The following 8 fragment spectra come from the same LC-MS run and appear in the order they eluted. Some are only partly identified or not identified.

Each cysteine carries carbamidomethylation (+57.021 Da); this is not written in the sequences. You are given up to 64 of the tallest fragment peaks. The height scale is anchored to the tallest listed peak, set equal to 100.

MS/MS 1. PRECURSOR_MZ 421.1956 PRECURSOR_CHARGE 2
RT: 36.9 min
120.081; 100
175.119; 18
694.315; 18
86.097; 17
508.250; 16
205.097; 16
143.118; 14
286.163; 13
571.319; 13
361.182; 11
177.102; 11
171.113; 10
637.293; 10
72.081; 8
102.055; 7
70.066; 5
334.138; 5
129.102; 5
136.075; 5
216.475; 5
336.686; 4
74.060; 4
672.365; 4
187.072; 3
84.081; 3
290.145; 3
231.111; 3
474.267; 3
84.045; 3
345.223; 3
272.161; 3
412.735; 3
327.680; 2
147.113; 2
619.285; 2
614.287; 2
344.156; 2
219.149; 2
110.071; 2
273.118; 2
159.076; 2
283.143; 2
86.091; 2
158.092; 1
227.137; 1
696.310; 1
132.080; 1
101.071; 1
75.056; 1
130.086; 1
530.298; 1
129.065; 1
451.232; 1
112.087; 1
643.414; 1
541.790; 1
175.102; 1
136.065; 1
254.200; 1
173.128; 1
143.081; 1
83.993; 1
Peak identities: 175.119 y1 +R; 290.145 y2 +D; 361.182 y3 +A; 508.250 y4 +F; 637.293 y5 +E; 694.315 y6 +G; 205.097 b2 +FG; 334.138 b3 +E; 158.092 y1-NH3; 273.118 y2-NH3; 344.156 y3-NH3; 619.285 y5-H2O; 177.102 a2; 159.076 int. GE-CO; 187.072 int. GE; 84.045 imm E-H2O; 102.055 imm E; 112.087 imm R-NH3; 120.081 imm F
Candidate peptides:
  FGEFADR [0.95]
Modifications: none
Bond coverage: 6 of 6
Protein's organism: Craspedostauros australis

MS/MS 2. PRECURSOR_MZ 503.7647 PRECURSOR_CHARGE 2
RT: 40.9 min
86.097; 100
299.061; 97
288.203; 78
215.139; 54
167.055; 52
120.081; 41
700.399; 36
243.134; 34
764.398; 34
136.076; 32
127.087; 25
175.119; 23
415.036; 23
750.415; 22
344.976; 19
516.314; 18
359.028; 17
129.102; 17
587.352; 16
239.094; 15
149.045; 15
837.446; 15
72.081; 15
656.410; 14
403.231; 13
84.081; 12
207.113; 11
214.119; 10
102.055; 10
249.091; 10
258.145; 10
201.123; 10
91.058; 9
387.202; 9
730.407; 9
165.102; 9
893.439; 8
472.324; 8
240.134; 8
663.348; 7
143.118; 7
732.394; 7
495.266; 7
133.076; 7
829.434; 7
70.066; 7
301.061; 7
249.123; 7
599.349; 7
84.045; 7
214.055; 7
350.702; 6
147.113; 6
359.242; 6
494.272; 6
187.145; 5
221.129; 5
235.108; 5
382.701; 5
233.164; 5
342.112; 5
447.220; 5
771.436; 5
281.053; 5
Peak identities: 175.119 y1 +R; 288.203 y2 +I; 403.231 y3 +D; 516.314 y4 +I; 663.348 y5 +M[Oxidation]; 764.398 y6 +T; 382.701 y6++; 893.439 y7 +E; 447.220 y7++; 243.134 b2 +LE; 599.349 y5-CH4SO; 700.399 y6-CH4SO; 350.702 y6-CH4SO++; 215.139 a2; 84.045 imm E-H2O; 86.097 imm L/I; 102.055 imm E
Candidate peptides:
  LETM[Oxidation]IDIR [0.95]
Modifications: oxidation on M4
Bond coverage: 7 of 7
Protein's organism: Craspedostauros australis

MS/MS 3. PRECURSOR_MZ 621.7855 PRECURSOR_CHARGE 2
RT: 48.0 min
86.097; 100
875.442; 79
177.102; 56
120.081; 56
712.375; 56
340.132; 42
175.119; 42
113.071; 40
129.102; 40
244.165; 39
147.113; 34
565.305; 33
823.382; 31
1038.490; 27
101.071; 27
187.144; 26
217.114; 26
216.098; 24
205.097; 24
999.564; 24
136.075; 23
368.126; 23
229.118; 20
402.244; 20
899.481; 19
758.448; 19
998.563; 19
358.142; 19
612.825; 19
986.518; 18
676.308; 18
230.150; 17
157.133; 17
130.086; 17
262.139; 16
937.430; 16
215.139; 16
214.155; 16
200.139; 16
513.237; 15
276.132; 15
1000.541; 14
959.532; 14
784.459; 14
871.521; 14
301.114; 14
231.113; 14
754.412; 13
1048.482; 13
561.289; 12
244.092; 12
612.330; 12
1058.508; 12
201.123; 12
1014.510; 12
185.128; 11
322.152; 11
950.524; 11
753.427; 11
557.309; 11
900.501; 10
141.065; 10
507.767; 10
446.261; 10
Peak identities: 147.113 y1 +K; 262.139 y2 +D; 446.261 y4 +AL; 561.289 y5 +D; 676.308 y6 +D; 823.382 y7 +F; 937.430 y8 +N; 205.097 b2 +GF; 129.102 y1-H2O; 130.086 y1-NH3; 177.102 a2; 86.097 imm L/I; 120.081 imm F
Candidate peptides:
  GFTNFDDALDK [0.99]
Modifications: none
Bond coverage: 8 of 10

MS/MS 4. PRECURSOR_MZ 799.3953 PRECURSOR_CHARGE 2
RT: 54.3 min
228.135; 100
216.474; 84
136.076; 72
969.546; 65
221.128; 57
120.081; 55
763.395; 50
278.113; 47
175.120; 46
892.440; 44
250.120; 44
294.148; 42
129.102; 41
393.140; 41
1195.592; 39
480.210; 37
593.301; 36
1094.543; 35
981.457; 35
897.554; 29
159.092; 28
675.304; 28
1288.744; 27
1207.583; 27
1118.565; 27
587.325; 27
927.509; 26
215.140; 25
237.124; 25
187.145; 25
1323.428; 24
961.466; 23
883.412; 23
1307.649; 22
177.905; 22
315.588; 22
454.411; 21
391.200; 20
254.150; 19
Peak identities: 294.148 y2 +M[Oxidation]K; 480.210 y4 +AD; 593.301 y5 +I; 763.395 y7 +GI; 892.440 y8 +E; 1207.583 y11 +SEV; 228.135 b2 +IN; 391.200 b3 +Y; 1118.565 b10; 129.102 y1-H2O; 927.509 y9-CH4SO; 136.076 imm Y
Candidate peptides:
  INYSEVEGIIADM[Oxidation]K [0.90]
Modifications: oxidation on M13
Bond coverage: 7 of 13
Protein's organism: Craspedostauros australis

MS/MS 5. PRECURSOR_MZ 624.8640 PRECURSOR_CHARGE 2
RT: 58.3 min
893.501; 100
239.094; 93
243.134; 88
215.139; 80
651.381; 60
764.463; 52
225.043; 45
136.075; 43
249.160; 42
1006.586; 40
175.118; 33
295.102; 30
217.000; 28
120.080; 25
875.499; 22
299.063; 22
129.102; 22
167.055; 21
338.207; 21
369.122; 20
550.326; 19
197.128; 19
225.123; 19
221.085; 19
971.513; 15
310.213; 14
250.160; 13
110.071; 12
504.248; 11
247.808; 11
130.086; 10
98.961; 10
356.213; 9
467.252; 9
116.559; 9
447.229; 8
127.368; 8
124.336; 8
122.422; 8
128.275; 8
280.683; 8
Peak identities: 175.118 y1 +R; 550.326 y4 +YIV; 651.381 y5 +T; 764.463 y6 +L; 893.501 y7 +E; 1006.586 y8 +I; 243.134 b2 +EL; 356.213 b3 +I; 875.499 y7-H2O; 225.123 b2-H2O; 338.207 b3-H2O; 467.252 b4-H2O; 215.139 a2; 136.075 imm Y
Candidate peptides:
  ELIELTYIVR [0.98]
Modifications: none
Bond coverage: 6 of 9
Protein's organism: Craspedostauros australis

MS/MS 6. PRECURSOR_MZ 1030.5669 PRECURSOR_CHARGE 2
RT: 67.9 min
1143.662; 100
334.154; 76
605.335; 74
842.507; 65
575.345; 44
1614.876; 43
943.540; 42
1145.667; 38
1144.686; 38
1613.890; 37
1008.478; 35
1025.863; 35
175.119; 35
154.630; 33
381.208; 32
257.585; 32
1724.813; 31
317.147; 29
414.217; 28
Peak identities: 175.119 y1 +R; 575.345 y5; 842.507 y8 +PAV; 943.540 y9 +T; 1143.662 y11 +LS; 1613.890 y16; 334.154 b2 +FW
Candidate peptides:
  FWIGENGLLSTPAVSSIIR [0.90]
Modifications: none
Bond coverage: 7 of 18
Protein's organism: Craspedostauros australis

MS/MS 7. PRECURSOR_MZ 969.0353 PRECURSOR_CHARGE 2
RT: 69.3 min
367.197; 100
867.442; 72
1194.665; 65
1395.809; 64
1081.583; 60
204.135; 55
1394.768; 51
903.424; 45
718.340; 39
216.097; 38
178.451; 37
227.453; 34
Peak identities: 204.135 y2 +GK; 367.197 y3 +Y; 867.442 y8; 1081.583 y10 +TI; 1194.665 y11 +L; 1394.768 y13 +SI
Candidate peptides:
  DAAATLSILTITSNVVYGK [0.90]
Modifications: none
Bond coverage: 6 of 18
Protein's organism: Craspedostauros australis

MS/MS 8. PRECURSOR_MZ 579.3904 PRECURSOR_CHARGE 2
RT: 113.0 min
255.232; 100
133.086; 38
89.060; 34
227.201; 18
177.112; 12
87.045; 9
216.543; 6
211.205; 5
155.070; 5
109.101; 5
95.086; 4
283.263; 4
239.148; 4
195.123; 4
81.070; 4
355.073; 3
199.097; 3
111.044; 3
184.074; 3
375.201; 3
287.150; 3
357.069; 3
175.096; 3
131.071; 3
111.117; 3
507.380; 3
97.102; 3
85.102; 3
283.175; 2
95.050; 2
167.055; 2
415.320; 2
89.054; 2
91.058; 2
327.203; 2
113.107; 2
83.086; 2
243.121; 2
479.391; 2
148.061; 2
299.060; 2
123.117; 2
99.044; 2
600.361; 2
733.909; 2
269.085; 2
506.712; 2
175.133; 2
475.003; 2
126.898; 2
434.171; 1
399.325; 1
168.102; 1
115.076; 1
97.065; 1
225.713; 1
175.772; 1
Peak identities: -
Candidate peptides: unknown

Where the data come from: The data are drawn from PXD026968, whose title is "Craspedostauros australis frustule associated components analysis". Derived from Craspedostauros australis. Sample details: material: frustule (cell wall) extract. The protein sample was treated with trypsin for digestion. MS instrument: Q Exactive HF.